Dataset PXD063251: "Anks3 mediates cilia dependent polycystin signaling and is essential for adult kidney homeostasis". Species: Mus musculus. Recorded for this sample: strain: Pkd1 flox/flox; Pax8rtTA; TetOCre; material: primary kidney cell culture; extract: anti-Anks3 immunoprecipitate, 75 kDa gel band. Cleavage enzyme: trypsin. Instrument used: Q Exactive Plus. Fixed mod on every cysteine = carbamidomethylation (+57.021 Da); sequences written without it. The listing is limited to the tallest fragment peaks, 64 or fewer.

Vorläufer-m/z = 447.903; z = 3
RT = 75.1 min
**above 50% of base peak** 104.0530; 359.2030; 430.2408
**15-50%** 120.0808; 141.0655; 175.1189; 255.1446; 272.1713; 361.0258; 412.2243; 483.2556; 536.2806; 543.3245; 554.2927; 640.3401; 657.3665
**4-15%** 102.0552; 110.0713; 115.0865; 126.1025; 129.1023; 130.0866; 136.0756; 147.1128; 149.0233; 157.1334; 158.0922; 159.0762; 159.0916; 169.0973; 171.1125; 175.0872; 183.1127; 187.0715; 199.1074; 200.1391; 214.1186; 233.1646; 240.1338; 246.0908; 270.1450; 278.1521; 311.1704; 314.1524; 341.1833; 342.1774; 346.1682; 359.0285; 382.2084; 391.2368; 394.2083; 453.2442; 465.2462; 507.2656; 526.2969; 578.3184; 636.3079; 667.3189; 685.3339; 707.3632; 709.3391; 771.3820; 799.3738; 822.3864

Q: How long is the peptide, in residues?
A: 14 residues long.

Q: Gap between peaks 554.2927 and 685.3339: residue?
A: Taking the difference yields 131.0412, in agreement with methionine (M), residue mass 131.0405.

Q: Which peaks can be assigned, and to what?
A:
175.12  y1 +R
272.17  y2 +P
359.20  y3 +S
430.24  y4 +A
543.32  y5 +L
657.37  y6 +N
199.11  b2 +TP
270.15  b3 +A
341.18  b4 +A
483.26  b6 +AA
554.29  b7 +A
685.33  b8 +M
799.37  b9 +N
158.09  y1-NH3
255.14  y2-NH3
342.18  y3-NH3
526.30  y5-NH3
640.34  y6-NH3
771.38  y7-NH3
394.21  b5-H2O
465.25  b6-H2O
536.28  b7-H2O
667.32  b8-H2O
171.11  a2
141.07  int AS-H2O
159.08  int AS
169.10  int PA
214.12  int AAA
240.13  int PAA
246.09  int MN
311.17  int PAAA
382.21  int PAAAA
453.24  int PAAAAA
104.05  imm(M)

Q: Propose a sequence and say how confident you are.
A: TPAAAAAMNLASPR
Certainty: confident, 99%

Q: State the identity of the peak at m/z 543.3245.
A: The peak at m/z 543.3245 comes from y5, that is, the last 5 residues (LASPR), charge 1+.

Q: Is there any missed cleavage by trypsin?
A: None present.

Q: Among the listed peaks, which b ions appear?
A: b2, b3, b4, b6, b7, b8 and b9.

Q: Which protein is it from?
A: Serine/arginine repetitive matrix protein 2 (Srrm2, Q8BTI8), residues 2213 to 2226.